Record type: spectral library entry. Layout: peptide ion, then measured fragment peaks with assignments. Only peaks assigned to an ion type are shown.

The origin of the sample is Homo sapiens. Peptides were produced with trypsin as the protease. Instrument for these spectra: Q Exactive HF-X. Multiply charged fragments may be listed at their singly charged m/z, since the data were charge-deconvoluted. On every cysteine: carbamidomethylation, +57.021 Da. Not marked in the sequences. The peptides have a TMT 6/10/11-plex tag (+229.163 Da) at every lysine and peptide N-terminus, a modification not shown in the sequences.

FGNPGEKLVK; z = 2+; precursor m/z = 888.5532
230.171 [34] [whole tag] 349.244 [5] [a1] 376.276 [14] [y1] 377.239 [6] [b1] 434.261 [5] [b2] 475.345 [4] [y2] 520.309 [6] [a3] 548.304 [14] [b3]
588.429 [4] [y3] 641.382 [1] [internal PGEK] 645.357 [1] [b4] 700.438 [2] [y9^2] 702.379 [1] [b5] 754.468 [2] [internal PGEKL] 803.427 [1] [a6] 831.421 [4] [b6]
853.536 [2] [internal PGEKLV] 879.550 [2] [precursor-H2O^2] 945.688 [6] [y4] 1131.753 [2] [y6] 1160.684 [2] [a7] 1188.679 [7] [b7] 1210.794 [1] [y7-H2O] 1228.805 [26] [y7]
1273.768 [3] [a8] 1301.764 [8] [b8] 1342.848 [2] [y8] 1372.838 [2] [a9] 1399.869 [3] [y9] 1400.832 [8] [b9] 1776.103 [100] [precursor]
P(correct): 99%